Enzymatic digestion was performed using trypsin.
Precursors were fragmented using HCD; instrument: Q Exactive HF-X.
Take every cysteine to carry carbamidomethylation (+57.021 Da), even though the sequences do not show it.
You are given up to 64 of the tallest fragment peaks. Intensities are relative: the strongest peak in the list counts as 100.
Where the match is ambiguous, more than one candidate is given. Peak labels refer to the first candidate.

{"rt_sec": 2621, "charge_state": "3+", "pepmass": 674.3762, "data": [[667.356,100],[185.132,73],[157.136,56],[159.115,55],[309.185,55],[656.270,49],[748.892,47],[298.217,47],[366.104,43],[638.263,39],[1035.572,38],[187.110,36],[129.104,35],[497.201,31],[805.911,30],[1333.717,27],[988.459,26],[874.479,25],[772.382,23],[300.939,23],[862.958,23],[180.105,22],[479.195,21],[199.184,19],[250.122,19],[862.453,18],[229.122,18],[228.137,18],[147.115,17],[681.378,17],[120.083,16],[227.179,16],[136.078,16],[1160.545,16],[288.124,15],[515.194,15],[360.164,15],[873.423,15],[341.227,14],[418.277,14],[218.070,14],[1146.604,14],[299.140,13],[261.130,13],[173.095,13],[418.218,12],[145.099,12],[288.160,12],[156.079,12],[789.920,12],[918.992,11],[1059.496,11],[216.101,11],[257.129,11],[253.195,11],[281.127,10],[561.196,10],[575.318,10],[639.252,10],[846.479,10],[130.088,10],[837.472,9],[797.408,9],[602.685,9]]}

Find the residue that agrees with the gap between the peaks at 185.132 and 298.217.
The distance between the peaks is 113.085, which fits the residue mass of leucine or isoleucine (L/I), 113.084.

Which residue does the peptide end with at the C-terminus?
K, that is, lysine.

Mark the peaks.
147.12	y(1) +K
681.38	y(5)
837.47	y(7) +GV
1035.57	y(9) +PT
575.32	y(10)++ +N
667.36	y(12)++ +PS
748.89	y(13)++ +Y
805.91	y(14)++ +N
862.45	y(15)++ +L
918.99	y(16)++ +I
185.13	b(2) +AI
298.22	b(3) +I
129.10	y(1)-H2O
130.09	y(1)-NH3
157.14	a(2)
281.13	int PSN-H2O
299.14	int PSN
136.08	Y immonium
862.96	y(15)++ isotope

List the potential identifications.
AIILNYPSNPTGVTYNRK
Assignment confidence: very strong
Competing matches: nothing close

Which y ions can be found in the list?
y1, y5, y7, y9, y10, y12, y13, y14, y15 and y16.

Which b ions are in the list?
b2 and b3.